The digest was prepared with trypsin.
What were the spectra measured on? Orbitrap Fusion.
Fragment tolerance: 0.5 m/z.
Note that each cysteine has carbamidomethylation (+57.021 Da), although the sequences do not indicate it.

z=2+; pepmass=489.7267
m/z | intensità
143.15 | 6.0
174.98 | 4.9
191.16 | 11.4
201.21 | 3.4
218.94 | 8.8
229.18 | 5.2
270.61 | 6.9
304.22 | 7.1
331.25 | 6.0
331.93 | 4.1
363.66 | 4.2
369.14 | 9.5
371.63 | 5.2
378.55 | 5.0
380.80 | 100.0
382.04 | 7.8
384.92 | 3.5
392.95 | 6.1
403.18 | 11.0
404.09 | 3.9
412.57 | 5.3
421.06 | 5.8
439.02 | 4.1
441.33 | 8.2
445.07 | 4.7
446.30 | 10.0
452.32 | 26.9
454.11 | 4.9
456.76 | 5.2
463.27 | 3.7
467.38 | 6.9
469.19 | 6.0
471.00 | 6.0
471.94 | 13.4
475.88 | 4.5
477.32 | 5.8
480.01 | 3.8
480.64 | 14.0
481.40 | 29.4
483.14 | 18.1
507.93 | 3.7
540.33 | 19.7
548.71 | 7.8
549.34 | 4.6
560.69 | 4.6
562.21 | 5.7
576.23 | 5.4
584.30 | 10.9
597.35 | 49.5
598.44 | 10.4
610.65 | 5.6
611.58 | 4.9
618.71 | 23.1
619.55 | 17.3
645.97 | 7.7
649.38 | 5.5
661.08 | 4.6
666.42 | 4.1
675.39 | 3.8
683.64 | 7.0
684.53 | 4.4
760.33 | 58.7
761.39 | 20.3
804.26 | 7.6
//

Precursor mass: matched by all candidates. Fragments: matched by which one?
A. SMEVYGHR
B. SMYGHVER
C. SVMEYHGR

B
b and y ions matched: 8 for A, 15 for B and 7 for C.

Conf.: confident, 99%
Fragment matches:
* 174.98 = y1+
* 191.16 = a2+
* 218.94 = b2+
* 304.22 = y2+
* 380.80 = y6++
* 403.18 = y3+
* 404.09 = y3+ M+1
* 421.06 = b4-H2O+
* 439.02 = b4+
* 446.30 = y7++
* 480.64 = parent-H2O++
* 540.33 = y4+
* 576.23 = b5+
* 597.35 = y5+
* 598.44 = y5+ M+1
* 675.39 = b6+
* 760.33 = y6+
* 761.39 = y6+ M+1
* 804.26 = b7+